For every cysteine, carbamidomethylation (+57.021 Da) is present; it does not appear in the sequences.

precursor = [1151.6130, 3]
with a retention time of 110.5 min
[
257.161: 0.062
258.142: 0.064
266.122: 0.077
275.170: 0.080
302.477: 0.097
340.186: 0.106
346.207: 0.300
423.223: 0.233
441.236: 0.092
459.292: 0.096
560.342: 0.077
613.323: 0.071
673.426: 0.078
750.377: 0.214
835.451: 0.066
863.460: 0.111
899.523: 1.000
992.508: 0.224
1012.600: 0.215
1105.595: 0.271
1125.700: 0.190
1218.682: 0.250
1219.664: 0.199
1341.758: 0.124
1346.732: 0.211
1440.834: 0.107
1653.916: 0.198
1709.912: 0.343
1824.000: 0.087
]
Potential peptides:
- LIADAEHLELIGAHM(+15.99)IGPDVSELLPELTLAQK 99%
Monoisotopic mass: 3451.8273 Da
Precursor error: -2.9 ppm
Explained intensity: 86%
Residues whose order the peaks leave open: L1-E6, G12-A13, H14-I16, G17-D19, S21-E22, P25-E26, Q31-K32
What each peak is: y2 (275.170) | y3 (346.207) | y4 (459.292) | y5 (560.342) | y6 (673.426) | y8 (899.523) | y9 (1012.600) | y10 (1125.700) | y12 (1341.758) | y13 (1440.834) | y16 (1709.912) | b6 (613.323) | b7 (750.377) | b8 (863.460) | b9 (992.508) | b10 (1105.595) | b11 (1218.682) | b13 (1346.732) | y2-H2O (257.161) | y2-NH3 (258.142) | b8-H2O²⁺ (423.223) | int LPE (340.186) | int PELT (441.236)

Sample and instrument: Organism: Microbacterium sp. Peptides were generated by digestion with trypsin. MS/MS acquired on Q Exactive HF.